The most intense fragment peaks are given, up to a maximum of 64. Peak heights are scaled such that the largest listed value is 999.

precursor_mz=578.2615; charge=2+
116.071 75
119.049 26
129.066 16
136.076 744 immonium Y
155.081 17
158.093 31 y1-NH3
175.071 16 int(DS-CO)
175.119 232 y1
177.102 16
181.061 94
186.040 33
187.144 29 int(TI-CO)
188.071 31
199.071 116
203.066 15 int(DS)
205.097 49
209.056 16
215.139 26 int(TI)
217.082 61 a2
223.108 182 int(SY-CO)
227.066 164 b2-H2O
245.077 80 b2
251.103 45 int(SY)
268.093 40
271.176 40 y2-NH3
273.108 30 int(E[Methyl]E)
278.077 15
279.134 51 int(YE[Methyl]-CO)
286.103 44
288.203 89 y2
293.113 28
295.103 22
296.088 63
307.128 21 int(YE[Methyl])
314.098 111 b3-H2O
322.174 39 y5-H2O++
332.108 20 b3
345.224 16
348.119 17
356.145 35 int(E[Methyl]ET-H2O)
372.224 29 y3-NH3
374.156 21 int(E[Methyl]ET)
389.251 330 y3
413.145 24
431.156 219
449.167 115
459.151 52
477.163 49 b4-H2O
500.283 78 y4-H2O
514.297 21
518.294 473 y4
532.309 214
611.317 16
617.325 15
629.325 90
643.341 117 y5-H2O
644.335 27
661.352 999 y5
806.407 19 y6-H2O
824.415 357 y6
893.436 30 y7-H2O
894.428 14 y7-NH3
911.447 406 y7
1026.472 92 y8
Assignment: EDSYE[Methyl]ETIR
Reliability: tentative
Alternatives: EDSYEE[Methyl]TIR - speculative
Observed mass: 1154.508 Da

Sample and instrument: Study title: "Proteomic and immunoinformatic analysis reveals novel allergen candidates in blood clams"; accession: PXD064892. The peptides come from proteins digested with trypsin. Measurements were performed with Orbitrap Exploris 240 as the instrument.